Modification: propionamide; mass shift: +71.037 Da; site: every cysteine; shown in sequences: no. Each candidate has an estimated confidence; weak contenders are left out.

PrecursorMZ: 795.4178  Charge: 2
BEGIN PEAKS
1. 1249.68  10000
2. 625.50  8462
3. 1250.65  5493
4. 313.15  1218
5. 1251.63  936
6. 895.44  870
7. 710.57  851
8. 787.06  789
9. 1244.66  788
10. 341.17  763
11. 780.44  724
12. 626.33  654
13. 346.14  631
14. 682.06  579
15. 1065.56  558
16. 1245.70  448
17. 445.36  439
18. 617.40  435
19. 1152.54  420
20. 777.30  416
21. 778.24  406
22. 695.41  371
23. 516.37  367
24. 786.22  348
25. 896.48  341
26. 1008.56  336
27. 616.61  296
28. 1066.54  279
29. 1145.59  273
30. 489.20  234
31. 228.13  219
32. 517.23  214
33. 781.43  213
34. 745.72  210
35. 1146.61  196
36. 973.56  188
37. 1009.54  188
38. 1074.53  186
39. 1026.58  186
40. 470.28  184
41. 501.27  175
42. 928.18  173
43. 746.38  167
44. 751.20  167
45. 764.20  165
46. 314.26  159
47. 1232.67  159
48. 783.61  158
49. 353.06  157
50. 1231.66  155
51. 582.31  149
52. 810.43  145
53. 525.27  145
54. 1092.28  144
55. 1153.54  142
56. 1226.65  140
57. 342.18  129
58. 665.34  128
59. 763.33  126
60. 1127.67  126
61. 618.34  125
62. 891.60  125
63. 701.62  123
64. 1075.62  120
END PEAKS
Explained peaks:
346.14	y3
445.36	y4
516.37	y5
617.40	y6
780.44	y7
895.44	y8
1008.56	y9
1065.56	y10
1152.54	y11
1249.68	y12
625.50	y12^2
682.06	y13^2
710.57	y14^2
228.13	b3
341.17	b4
695.41	b8
810.43	b9
973.56	b10
1074.53	b11
1145.59	b12
1244.66	b13
313.15	a4
618.34	y6 M+1
781.43	y7 M+1
896.48	y8 M+1
1009.54	y9 M+1
1066.54	y10 M+1
1075.62	b11 M+1
1146.61	b12 M+1
1153.54	y11 M+1
1245.70	b13 M+1
1250.65	y12 M+1
Peptide matches:
- VAGLPSGLDYTAVGNR: 99%
Modifications: none; Formula: C69H112N20O23; Calculated mass: 1588.8209 Da; Backbone bonds with an ion: 12 of 15; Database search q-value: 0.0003; From protein: Hemagglutinin/adhesin cwpV (cwpV, Q188W0); Species: Clostridioides difficile; Order not shown by the fragments: V1-A2, G14-R16

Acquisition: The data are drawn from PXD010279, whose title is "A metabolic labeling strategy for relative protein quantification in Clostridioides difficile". The sample originates from Clostridioides difficile 630. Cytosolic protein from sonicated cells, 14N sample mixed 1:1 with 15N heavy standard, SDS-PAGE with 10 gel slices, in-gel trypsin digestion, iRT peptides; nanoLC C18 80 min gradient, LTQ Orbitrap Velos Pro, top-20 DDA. Conditions of this sample: strain: 630Δerm; material: cells; extract: cytosolic protein fraction; medium: brain heart infusion (BHI) complex medium; time: late exponential phase; internal standard: 15N-labelled cells grown on 15N-CDCM. The protease used was trypsin. The mass spectrometer used was LTQ Orbitrap Velos, with CID as the fragmentation method. MS2 resolution: low (0.5 m/z tolerance).